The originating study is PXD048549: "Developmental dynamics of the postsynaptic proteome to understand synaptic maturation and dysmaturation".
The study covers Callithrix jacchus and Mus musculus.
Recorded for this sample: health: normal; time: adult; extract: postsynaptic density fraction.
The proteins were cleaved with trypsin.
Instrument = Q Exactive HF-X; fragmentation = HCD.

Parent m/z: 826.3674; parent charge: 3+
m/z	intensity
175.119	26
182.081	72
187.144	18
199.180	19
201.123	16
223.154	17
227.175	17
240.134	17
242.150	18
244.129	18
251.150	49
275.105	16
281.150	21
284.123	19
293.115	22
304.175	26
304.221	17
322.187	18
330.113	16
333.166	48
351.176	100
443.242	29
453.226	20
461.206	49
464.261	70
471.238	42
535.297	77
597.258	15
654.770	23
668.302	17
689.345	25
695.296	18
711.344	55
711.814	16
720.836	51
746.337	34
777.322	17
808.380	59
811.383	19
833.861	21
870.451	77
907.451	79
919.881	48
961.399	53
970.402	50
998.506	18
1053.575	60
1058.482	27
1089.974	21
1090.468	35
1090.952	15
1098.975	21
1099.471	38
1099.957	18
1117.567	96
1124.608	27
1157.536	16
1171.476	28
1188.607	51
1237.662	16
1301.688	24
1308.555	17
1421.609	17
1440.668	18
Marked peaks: 182.081 = y_1 | 281.150 = y_2 | 471.238 = b_4 | 811.383 = b_7 | 1171.476 = b_10 | 1308.555 = b_11 | 654.770 = b_11^2 | 1421.609 = b_12 | 833.861 = b_14^2 | 919.881 = b_16^2 | 970.402 = b_17^2 | 1098.975 = b_20^2 | 453.226 = b_4-H2O | 961.399 = b_17-H2O^2 | 1089.974 = b_20-H2O^2 | 1090.468 = b_20-NH3^2 | 443.242 = a_4 | 244.129 = int(SGV) | 1099.471 = b_20^2 M+1
Candidate sequences: {"VFSHPQDC[+58.0055]AQHLMNGDTLSGVY": "90%"}
Theoretical neutral mass: 2476.0787 Da; Share of listed intensity explained: 28%; Bonds covered: 10 of 21; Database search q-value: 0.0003; Specificity: one end was not made by the enzyme; Order not fixed by the main ion series: V1-H4, P5-D7, C8-Q10, M13-N14, G15-D16, L18-G20